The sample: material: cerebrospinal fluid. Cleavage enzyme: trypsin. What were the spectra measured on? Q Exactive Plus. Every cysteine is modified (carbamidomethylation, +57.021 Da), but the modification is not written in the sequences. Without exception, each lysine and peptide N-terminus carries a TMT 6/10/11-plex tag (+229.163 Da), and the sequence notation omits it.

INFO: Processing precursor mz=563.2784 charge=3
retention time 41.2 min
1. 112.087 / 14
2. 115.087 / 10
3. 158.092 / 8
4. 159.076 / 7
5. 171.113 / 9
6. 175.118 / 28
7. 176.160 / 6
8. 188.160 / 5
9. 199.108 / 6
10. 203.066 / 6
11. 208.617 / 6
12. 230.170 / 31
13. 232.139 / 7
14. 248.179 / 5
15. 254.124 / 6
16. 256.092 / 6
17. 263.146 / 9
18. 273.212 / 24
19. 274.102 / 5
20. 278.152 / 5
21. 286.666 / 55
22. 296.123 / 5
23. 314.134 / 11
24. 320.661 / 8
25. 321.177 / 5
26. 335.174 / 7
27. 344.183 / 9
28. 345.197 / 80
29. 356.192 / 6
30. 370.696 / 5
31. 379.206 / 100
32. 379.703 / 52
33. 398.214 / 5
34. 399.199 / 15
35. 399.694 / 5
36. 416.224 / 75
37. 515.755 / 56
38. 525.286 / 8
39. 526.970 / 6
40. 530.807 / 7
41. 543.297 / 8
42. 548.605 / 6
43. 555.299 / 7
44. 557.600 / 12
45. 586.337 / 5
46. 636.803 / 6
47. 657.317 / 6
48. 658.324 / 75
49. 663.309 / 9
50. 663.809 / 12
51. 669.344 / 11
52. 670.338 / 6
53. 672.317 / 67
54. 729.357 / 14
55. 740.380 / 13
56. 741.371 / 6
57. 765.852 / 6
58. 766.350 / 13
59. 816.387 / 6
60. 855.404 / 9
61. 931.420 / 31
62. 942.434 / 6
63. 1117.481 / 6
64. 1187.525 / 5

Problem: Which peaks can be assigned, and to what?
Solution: 175.118 y_1 +R | 232.139 y_2 +G | 416.224 y_4 +PS | 208.617 y_4(2+) | 286.666 y_5(2+) +R | 379.206 y_7(2+) +AN | 515.755 y_10(2+) +ASD | 672.317 y_13(2+) +PTD | 345.197 b_1 +D | 543.297 b_3 +PT | 658.324 b_4 +D | 729.357 b_5 +A | 816.387 b_6 +S | 931.420 b_7 +D | 636.803 b_10(2+) +ANR | 158.092 y_1-NH3 | 398.214 y_4-H2O | 399.199 y_4-NH3 | 555.299 y_5-NH3 | 278.152 y_5-NH3(2+) | 669.344 y_6-NH3 | 335.174 y_6-NH3(2+) | 740.380 y_7-NH3 | 370.696 y_7-NH3(2+) | 855.404 y_8-NH3 | 942.434 y_9-NH3 | 663.309 y_13-H2O(2+) | 663.809 y_13-NH3(2+) | 525.286 b_3-H2O | 557.600 prec-NH3(3+) | 159.076 internal AS | 171.113 internal PT-CO | 199.108 internal PT | 203.066 internal SD | 256.092 internal DAS-H2O | 274.102 internal DAS | 296.123 internal PTD-H2O | 314.134 internal PTD | 112.087 Imm-R-NH3 | 230.170 cleaved tag

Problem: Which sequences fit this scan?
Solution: DPTDASDANRPSGR (secure, 99%)